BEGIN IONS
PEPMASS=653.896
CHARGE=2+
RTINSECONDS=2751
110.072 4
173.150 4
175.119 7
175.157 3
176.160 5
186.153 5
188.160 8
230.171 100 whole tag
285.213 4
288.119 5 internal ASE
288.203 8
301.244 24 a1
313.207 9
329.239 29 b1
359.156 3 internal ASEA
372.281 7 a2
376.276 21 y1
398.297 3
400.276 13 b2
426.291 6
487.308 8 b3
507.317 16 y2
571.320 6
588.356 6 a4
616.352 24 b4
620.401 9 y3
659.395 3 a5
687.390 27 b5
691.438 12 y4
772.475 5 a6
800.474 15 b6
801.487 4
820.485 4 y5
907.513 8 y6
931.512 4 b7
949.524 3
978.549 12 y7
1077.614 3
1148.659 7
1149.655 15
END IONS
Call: [TMT6plex]-VASEALMK[TMT6plex]
Confidence: confident
Mods: a TMT 6/10/11-plex tag on the N-terminus and a TMT 6/10/11-plex tag on K8; Chemical formula: C52[13C]8H105N11[15N]2O16S; Calculated monoisotopic mass: 1305.7732 Da; Cleavages seen: 7 of 7; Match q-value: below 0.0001; Taxon: Mus musculus

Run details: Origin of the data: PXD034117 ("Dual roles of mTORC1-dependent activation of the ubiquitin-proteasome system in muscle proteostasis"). Organism of origin: Mus musculus. The sample: material: skeletal muscle. Enzyme used for proteolysis: trypsin. The mass spectrometer used for acquisition was Q Exactive HF.